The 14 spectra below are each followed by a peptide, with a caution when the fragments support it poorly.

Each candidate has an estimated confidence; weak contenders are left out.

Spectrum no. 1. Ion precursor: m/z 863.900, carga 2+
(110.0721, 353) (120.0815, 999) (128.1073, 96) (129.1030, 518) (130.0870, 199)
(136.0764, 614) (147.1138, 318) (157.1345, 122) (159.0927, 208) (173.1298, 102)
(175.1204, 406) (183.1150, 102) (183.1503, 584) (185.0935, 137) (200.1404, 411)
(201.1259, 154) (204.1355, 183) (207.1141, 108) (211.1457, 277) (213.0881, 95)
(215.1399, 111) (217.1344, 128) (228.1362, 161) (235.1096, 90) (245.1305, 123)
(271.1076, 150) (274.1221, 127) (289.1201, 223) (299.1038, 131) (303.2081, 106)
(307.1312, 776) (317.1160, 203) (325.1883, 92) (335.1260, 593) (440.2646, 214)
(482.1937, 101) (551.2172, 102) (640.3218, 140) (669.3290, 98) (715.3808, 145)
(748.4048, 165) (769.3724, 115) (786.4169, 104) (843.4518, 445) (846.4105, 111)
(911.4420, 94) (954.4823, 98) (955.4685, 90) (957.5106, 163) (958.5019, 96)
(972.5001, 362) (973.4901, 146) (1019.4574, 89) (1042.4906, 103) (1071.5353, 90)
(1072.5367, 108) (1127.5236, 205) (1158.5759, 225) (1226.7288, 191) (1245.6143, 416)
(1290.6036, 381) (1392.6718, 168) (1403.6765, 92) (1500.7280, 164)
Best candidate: [+42.0106]-EYFSWEGAFQHVGK
Confidence: 0.75
Fragment annotation: 110.0721 [immonium H], 120.0815 [immonium F], 129.1030 [y1-H2O], 130.0870 [y1-NH3], 136.0764 [immonium Y], 147.1138 [y1], 159.0927 [immonium W], 204.1355 [y2], 207.1141 [FS-CO internal], 235.1096 [FS internal], 274.1221 [SW internal], 303.2081 [y3], 307.1312 [a2], 317.1160 [b2-H2O], 335.1260 [b2], 440.2646 [y4], 482.1937 [b3], 551.2172 [b4-H2O], 715.3808 [y6], 769.3724 [y13-H2O²⁺], 786.4169 [y7], 843.4518 [y8], 954.4823 [y9-H2O], 955.4685 [y9-NH3], 972.5001 [y9], 1158.5759 [y10], 1245.6143 [y11], 1392.6718 [y12]

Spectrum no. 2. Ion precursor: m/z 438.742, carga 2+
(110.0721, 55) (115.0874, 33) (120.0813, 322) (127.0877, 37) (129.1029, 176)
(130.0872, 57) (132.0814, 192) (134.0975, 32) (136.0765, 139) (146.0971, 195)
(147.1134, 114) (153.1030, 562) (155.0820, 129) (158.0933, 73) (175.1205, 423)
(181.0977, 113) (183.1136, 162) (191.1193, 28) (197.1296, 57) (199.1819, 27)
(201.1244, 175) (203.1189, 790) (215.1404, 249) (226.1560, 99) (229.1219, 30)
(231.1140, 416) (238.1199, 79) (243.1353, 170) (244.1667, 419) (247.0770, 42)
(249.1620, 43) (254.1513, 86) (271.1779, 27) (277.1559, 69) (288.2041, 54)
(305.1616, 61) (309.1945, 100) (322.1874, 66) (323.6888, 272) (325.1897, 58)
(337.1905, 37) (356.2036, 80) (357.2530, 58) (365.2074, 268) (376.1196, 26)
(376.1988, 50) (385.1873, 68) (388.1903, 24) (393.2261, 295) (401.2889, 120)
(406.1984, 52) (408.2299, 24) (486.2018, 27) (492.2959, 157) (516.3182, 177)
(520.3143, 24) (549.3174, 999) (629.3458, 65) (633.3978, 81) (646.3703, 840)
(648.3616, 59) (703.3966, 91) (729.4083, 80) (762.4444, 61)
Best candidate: [+26.0157]-FGPGVAFR
Confidence: 0.75
Fragment annotation: 120.0813 [immonium F], 127.0877 [GP-CO internal], 146.0971 [a1], 155.0820 [GP internal], 158.0933 [y1-NH3], 175.1205 [y1], 203.1189 [a2], 231.1140 [b2], 254.1513 [PGV internal], 305.1616 [y2-NH3], 322.1874 [y2], 323.6888 [y6²⁺], 325.1897 [PGVA internal], 376.1988 [y3-NH3], 385.1873 [b4], 393.2261 [y3], 492.2959 [y4], 549.3174 [y5], 629.3458 [y6-NH3], 646.3703 [y6], 703.3966 [y7]

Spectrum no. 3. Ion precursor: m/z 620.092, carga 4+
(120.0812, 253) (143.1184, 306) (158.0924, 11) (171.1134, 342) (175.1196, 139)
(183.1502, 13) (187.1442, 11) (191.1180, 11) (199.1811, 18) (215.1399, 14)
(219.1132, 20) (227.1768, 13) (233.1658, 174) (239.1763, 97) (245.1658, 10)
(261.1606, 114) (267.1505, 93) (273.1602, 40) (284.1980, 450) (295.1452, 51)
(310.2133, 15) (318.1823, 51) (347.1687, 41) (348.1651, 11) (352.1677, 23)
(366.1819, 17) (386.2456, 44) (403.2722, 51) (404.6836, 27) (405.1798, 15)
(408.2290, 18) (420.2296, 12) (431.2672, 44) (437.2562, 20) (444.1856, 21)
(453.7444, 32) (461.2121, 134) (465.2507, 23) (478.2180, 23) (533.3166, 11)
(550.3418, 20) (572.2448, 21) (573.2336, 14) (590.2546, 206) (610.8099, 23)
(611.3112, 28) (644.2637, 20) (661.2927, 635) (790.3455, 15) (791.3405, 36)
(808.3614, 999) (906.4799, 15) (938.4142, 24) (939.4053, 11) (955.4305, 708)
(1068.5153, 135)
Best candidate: no reliable match

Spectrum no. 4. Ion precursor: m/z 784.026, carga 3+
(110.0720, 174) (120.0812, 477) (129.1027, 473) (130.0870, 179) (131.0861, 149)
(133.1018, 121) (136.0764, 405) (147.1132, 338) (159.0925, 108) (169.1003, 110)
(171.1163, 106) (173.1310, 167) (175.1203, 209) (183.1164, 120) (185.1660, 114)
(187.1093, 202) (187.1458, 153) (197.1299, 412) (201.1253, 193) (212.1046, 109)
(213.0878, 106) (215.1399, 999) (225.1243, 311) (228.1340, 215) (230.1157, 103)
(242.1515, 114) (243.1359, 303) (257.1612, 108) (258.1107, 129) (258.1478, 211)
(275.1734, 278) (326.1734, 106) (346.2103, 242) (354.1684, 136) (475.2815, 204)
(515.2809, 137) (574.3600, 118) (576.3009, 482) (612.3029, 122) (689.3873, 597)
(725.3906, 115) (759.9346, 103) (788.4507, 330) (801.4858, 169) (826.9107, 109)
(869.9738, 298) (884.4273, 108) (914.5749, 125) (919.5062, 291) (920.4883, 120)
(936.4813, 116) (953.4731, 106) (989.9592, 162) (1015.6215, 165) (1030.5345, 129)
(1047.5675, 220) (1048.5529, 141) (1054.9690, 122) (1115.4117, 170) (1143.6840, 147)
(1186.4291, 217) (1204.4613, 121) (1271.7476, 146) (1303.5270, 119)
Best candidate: ELEFDTNM[+15.9949]DAVQMVITEAQK with a sodium ion in place of a proton (+21.982 Da); the site is not settled
Confidence: 0.90
Fragment annotation: 120.0812 [immonium F], 129.1027 [y1-H2O], 130.0870 [y1-NH3], 147.1132 [y1], 215.1399 [a2], 225.1243 [b2-H2O], 228.1340 [VQ internal], 243.1359 [b2], 257.1612 [y2-H2O], 258.1478 [y2-NH3], 275.1734 [y2], 346.2103 [y3], 354.1684 [b3-H2O], 515.2809 [y9-H2O²⁺], 576.3009 [y5], 689.3873 [y6], 788.4507 [y7], 919.5062 [y8], 989.9592 [y17²⁺], 1030.5345 [y9-NH3], 1047.5675 [y9], 1115.4117 [b9-H2O], 1186.4291 [b10-H2O], 1204.4613 [b10], 1303.5270 [b11]

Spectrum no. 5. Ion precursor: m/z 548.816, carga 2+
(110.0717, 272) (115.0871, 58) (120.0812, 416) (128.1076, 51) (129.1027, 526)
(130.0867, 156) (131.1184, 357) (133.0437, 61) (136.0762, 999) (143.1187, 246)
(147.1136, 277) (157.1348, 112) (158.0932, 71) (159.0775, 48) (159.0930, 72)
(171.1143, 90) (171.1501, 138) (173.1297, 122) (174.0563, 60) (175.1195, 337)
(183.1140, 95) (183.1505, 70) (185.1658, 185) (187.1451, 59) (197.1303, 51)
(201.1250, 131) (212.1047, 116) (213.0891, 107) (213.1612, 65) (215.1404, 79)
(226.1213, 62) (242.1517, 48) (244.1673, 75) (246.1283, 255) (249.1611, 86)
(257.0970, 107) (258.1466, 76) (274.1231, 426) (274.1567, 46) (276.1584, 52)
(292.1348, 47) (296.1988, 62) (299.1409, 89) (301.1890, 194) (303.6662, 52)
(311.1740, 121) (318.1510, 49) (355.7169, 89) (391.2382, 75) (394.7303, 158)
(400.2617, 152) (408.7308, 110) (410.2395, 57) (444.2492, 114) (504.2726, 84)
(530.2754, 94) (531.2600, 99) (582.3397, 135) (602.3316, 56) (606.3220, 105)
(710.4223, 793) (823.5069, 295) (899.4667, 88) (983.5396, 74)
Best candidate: LC[+57.0215]LPNVVGPK
Confidence: 0.99
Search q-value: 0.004
Order not shown by the fragments: P4-V6
Fragment annotation: 129.1027 [y1-H2O], 130.0867 [y1-NH3], 133.0437 [immonium C(cam)], 147.1136 [y1], 244.1673 [y2], 246.1283 [a2], 274.1231 [b2], 301.1890 [y3], 311.1740 [PNV internal], 355.7169 [y7²⁺], 400.2617 [y4], 410.2395 [PNVV internal], 710.4223 [y7], 823.5069 [y8], 983.5396 [y9]

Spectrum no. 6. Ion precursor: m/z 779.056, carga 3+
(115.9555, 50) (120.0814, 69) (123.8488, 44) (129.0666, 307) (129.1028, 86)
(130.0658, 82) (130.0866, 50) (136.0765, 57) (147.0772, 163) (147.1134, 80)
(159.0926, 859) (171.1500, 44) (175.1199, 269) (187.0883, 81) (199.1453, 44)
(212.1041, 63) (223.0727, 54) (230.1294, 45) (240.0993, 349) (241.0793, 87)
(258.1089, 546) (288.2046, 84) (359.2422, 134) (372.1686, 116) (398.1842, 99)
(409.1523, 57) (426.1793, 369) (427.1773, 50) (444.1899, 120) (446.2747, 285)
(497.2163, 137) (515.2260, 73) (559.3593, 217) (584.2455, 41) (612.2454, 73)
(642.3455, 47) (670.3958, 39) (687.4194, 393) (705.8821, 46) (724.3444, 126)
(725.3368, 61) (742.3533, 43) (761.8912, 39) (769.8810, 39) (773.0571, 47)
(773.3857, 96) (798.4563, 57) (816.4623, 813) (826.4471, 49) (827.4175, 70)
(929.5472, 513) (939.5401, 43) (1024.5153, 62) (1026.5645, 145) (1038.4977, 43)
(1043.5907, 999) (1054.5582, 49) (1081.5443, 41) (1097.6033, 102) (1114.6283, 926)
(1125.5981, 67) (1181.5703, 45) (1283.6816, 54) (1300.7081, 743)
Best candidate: QC[+57.0215]ANLQNAIADAEQRGELALK with a sodium ion in place of a proton (+21.982 Da); the site is not settled
Confidence: 0.25
Fragment annotation: 129.1028 [y1-H2O], 130.0866 [y1-NH3], 147.1134 [y1], 773.0571 [precursor-H2O³⁺], 773.3857 [precursor-NH3³⁺], 1026.5645 [y9-NH3], 1038.4977 [b19²⁺], 1043.5907 [y9], 1097.6033 [y10-NH3], 1114.6283 [y10]

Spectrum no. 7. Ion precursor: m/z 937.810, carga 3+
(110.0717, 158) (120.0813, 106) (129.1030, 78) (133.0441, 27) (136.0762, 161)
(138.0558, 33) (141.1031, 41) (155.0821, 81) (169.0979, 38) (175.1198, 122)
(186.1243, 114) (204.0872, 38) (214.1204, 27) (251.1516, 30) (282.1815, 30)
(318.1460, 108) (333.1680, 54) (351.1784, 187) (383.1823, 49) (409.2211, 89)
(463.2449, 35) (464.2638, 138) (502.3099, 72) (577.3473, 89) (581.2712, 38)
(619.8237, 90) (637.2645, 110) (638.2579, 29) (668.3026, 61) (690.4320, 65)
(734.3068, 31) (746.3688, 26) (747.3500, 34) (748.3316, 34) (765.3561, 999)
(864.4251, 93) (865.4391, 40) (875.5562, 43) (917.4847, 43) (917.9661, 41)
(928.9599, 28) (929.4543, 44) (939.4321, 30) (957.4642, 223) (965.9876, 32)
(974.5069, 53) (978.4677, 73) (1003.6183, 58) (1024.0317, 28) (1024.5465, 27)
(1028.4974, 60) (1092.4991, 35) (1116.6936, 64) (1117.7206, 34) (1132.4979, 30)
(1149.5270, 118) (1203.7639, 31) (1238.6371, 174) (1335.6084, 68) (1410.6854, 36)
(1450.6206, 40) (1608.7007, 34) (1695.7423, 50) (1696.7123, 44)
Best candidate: NVHILLK[+57.0215]QISGTDGEGNNVPSGDFSR
Confidence: 0.90
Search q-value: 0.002
Order not shown by the fragments: N1-V2, G11-T12, G14-E15, G22-D23, F24-S25
Fragment annotation: 110.0717 [immonium H], 120.0813 [immonium F], 175.1198 [y1], 186.1243 [a2], 214.1204 [b2], 251.1516 [HI internal], 333.1680 [b3-H2O], 351.1784 [b3], 383.1823 [y7²⁺], 409.2211 [y3], 464.2638 [b4], 502.3099 [b8²⁺], 577.3473 [b5], 581.2712 [y5], 668.3026 [y6], 690.4320 [b6], 747.3500 [y7-H2O], 748.3316 [y7-NH3], 765.3561 [y7], 864.4251 [y8], 875.5562 [b7], 917.4847 [b17²⁺], 965.9876 [b18-NH3²⁺], 974.5069 [b18²⁺], 978.4677 [y9], 1003.6183 [b8], 1024.0317 [b19²⁺], 1092.4991 [y10], 1116.6936 [b9], 1132.4979 [y11-NH3], 1149.5270 [y11], 1335.6084 [y13], 1450.6206 [y14], 1608.7007 [y16], 1695.7423 [y17]

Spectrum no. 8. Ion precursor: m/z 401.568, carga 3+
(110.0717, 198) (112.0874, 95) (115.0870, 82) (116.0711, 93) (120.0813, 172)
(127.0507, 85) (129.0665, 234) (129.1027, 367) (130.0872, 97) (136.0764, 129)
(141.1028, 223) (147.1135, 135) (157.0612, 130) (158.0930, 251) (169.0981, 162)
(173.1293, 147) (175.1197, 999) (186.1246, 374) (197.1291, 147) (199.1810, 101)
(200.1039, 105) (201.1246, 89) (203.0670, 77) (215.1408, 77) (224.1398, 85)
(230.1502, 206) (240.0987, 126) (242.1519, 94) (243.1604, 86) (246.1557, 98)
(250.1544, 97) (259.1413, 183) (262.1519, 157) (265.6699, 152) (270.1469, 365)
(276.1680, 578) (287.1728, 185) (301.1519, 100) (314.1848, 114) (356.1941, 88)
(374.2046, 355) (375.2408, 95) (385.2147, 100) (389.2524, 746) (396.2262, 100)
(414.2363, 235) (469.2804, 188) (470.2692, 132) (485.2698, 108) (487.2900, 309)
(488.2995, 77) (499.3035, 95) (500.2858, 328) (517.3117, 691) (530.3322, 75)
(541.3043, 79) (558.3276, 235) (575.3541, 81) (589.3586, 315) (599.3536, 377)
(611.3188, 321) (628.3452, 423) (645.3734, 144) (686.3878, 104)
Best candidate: TK[+57.0215]SLAQQLTR
Confidence: 0.60
Could also be: [+57.0215]-TKSLAQQLTR, probability 0.15
Same sequence; the site is what is uncertain.
Fragment annotation for the first candidate: 112.0874 [immonium R-NH3], 158.0930 [y1-NH3], 173.1293 [SL-CO internal], 175.1197 [y1], 186.1246 [y3-H2O²⁺], 197.1291 [LT-H2O internal], 200.1039 [AQ internal], 201.1246 [SL internal], 215.1408 [LT internal], 242.1519 [QL internal], 250.1544 [y4-H2O²⁺], 259.1413 [y2-NH3], 270.1469 [b2-NH3], 276.1680 [y2], 287.1728 [b2], 314.1848 [y5-H2O²⁺], 356.1941 [b3-H2O], 374.2046 [b3], 389.2524 [y3], 469.2804 [b4-H2O], 487.2900 [b4], 499.3035 [y4-H2O], 500.2858 [y4-NH3], 517.3117 [y4], 530.3322 [a5], 541.3043 [b5-NH3], 558.3276 [b5], 628.3452 [y5-NH3], 645.3734 [y5], 686.3878 [b6]

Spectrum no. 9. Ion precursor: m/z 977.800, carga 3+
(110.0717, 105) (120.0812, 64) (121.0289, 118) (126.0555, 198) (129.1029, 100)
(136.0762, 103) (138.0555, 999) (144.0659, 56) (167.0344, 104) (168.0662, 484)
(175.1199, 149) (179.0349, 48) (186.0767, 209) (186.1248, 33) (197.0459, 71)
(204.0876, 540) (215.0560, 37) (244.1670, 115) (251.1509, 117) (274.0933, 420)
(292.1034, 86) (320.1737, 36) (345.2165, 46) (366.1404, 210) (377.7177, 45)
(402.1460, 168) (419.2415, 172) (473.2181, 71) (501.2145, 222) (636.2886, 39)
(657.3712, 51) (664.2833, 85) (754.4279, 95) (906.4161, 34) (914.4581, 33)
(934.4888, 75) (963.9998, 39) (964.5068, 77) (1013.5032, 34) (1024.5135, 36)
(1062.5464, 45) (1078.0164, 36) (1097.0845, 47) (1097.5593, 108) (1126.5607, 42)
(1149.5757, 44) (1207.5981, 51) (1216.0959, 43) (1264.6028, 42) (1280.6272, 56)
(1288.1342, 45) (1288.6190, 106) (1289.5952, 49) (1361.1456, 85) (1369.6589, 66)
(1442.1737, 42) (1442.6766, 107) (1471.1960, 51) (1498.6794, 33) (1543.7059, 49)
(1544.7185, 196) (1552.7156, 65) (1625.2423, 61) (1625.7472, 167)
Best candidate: HLC[+47.9847]VYLEAGKVTASM[+15.9949]DSGAGGTSTSVTPK
Confidence: 0.40
Fragment annotation: 110.0717 [immonium H], 129.1029 [y1-H2O], 136.0762 [immonium Y], 244.1670 [y2], 251.1509 [b2], 345.2165 [y3], 402.1460 [b3], 473.2181 [a4], 501.2145 [b4], 636.2886 [a5], 664.2833 [b5], 906.4161 [b7], 934.4888 [y10], 1013.5032 [y22²⁺], 1062.5464 [y12], 1078.0164 [y23²⁺], 1149.5757 [y13], 1216.0959 [y25²⁺], 1264.6028 [y14], 1498.6794 [y16]

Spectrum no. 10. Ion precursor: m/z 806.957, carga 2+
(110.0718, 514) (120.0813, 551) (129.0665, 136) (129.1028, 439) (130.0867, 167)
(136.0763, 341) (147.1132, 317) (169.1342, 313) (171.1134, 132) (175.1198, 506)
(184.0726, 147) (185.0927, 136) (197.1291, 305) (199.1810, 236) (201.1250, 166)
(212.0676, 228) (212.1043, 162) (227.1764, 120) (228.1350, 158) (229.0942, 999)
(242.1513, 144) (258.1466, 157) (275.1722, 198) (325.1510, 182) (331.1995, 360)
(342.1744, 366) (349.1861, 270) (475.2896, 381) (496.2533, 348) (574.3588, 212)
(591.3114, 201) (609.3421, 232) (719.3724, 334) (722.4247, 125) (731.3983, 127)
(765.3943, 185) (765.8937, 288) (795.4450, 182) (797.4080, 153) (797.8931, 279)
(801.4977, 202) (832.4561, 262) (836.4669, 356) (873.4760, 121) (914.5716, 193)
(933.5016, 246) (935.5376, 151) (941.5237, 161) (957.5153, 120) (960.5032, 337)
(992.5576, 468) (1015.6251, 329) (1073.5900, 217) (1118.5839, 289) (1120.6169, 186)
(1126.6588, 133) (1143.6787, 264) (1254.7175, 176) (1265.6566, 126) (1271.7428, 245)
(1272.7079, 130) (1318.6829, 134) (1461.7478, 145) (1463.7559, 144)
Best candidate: NNLQQTLNIVTVQK
Confidence: 0.99
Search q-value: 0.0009
Order not shown by the fragments: L7-I9, T11-V12
Fragment annotation: 129.1028 [y1-H2O], 130.0867 [y1-NH3], 147.1132 [y1], 212.0676 [b2-NH3], 229.0942 [b2], 258.1466 [y2-NH3], 275.1722 [y2], 325.1510 [b3-NH3], 342.1744 [b3], 475.2896 [y4], 574.3588 [y5], 914.5716 [y8], 1015.6251 [y9], 1120.6169 [b10-H2O], 1126.6588 [y10-NH3], 1143.6787 [y10], 1254.7175 [y11-NH3], 1271.7428 [y11]

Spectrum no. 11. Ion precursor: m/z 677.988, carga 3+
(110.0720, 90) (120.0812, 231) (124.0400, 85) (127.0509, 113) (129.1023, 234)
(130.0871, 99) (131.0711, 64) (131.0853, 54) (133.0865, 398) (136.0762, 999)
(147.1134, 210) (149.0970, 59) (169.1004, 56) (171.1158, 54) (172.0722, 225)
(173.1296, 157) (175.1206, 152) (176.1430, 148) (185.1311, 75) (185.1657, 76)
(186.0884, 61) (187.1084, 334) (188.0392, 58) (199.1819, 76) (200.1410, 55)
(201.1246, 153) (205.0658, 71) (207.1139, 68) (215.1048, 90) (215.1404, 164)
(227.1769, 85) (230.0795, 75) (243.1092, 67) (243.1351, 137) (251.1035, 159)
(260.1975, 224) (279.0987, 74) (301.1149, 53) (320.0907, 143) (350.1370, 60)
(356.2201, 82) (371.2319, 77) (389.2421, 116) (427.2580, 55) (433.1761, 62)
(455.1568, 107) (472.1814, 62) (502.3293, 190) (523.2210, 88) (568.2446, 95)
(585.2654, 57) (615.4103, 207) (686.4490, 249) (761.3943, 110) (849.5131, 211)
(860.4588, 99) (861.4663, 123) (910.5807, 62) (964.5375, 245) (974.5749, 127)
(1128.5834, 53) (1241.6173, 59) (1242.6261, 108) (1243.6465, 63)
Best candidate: GNANDIGM[+15.9949]DYDYALLELK at M+1
Confidence: 0.99
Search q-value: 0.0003
Order not shown by the fragments: G1-N2, N4-D5, G7-M8, D9-Y10
Fragment annotation: 129.1023 [y1-H2O], 130.0871 [y1-NH3], 136.0762 [immonium Y], 147.1134 [y1], 172.0722 [b2], 185.1311 [AL internal], 186.0884 [NA internal], 199.1819 [LL-CO internal], 205.0658 [GM[+15.9949] internal], 215.1404 [LE-CO internal], 227.1769 [LL internal], 230.0795 [ND internal], 243.1092 [b3], 243.1351 [LE internal], 251.1035 [DY-CO internal], 260.1975 [y2], 279.0987 [DY internal], 301.1149 [AND internal], 320.0907 [GM[+15.9949]D internal], 350.1370 [DYA internal], 356.2201 [LLE internal], 371.2319 [y3-H2O], 389.2421 [y3], 427.2580 [ALLE internal], 433.1761 [DIGM[+15.9949] internal], 455.1568 [b5-NH3], 472.1814 [b5], 502.3293 [y4], 568.2446 [b6-NH3], 585.2654 [b6], 615.4103 [y5], 686.4490 [y6], 849.5131 [y7], 964.5375 [y8], 1242.6261 [y10]

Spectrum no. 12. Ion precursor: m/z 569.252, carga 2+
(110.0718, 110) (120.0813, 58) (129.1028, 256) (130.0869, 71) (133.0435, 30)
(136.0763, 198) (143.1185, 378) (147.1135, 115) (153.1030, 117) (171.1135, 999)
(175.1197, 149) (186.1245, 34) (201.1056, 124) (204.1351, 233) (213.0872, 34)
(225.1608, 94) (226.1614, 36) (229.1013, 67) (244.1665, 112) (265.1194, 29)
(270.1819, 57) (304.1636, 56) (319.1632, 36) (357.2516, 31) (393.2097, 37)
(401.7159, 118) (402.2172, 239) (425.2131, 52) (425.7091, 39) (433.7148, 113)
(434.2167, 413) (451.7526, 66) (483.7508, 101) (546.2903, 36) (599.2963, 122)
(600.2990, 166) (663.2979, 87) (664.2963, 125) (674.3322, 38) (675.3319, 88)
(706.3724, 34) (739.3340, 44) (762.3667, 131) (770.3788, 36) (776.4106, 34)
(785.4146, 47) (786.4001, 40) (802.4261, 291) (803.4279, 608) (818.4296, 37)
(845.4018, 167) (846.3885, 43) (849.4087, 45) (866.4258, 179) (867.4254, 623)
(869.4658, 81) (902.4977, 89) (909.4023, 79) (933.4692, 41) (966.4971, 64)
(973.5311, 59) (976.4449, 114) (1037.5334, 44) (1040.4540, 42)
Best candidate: PMM[+15.9949]SELEER
Confidence: 0.90
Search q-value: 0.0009
Order not shown by the fragments: P1-M2, L6-E7
Fragment annotation: 175.1197 [y1], 201.1056 [a2], 229.1013 [b2], 304.1636 [y2], 546.2903 [y4], 675.3319 [y5], 762.3667 [y6], 845.4018 [y7-CH4SO], 909.4023 [y7], 976.4449 [y8-CH4SO]

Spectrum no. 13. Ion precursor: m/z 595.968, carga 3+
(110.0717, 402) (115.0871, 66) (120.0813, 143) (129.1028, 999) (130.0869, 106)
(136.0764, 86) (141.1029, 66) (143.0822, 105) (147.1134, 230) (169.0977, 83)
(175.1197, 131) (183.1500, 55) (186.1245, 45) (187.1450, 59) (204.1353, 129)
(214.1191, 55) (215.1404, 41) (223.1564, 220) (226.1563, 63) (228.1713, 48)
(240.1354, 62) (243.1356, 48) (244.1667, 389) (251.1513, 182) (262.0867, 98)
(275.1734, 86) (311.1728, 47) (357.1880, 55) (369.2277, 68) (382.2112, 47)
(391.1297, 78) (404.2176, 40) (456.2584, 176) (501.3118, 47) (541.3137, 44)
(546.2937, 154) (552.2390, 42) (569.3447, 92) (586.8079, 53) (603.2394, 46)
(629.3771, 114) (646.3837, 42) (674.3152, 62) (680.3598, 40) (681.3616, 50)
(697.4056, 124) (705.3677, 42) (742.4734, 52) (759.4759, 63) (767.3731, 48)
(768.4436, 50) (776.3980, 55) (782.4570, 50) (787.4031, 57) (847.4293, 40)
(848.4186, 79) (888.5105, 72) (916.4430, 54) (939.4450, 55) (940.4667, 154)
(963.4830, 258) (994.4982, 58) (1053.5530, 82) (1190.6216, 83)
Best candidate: VGSTTNEAAGEAGAISPPR at M+1
Confidence: 0.90
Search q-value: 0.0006
Order not shown by the fragments: V1-E11, G13-A14
Fragment annotation: 129.1028 [a2], 175.1197 [y1], 369.2277 [y3], 456.2584 [y4], 569.3447 [y5], 697.4056 [y7], 768.4436 [y8]

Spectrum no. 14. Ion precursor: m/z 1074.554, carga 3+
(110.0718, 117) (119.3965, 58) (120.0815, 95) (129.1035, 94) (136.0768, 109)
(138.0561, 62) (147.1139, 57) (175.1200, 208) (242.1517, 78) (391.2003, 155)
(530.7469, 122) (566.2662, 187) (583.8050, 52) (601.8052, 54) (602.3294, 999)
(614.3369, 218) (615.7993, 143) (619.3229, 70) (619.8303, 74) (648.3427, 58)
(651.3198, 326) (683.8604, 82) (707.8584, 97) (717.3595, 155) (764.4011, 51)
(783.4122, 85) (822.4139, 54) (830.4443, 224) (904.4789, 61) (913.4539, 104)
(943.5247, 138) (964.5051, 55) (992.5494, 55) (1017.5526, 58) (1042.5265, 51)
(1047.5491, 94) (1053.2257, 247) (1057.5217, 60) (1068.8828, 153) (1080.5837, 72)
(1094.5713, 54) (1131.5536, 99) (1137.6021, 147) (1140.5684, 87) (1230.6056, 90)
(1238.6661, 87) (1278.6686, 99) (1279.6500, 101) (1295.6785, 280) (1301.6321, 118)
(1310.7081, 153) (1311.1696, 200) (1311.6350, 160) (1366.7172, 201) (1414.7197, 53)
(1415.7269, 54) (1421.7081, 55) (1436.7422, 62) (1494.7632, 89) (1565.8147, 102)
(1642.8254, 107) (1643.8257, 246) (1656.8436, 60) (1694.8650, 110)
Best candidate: AELEIFGEQVRSAPEVGAGEGEAGPELPRAR
Confidence: 0.25
Could also be: HLMAAEIPNIKPDILIIESTYGTHIHEK and a calcium ion in place of two protons (+37.947 Da), position not fixed by the fragments, probability 0.25
More than one peptide fits the precursor and some of the fragments.
Fragment annotation for the first candidate: 120.0815 [immonium F], 175.1200 [y1], 764.4011 [b14²⁺], 783.4122 [y16²⁺], 1068.8828 [precursor-NH3³⁺], 1094.5713 [y22-NH3²⁺], 1565.8147 [y16], 1656.8436 [b15], 1694.8650 [y17]

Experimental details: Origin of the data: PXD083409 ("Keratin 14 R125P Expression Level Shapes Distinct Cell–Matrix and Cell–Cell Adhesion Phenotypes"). Sample organism: Homo sapiens. Protease used: trypsin. Acquisition instrument: Q Exactive HF.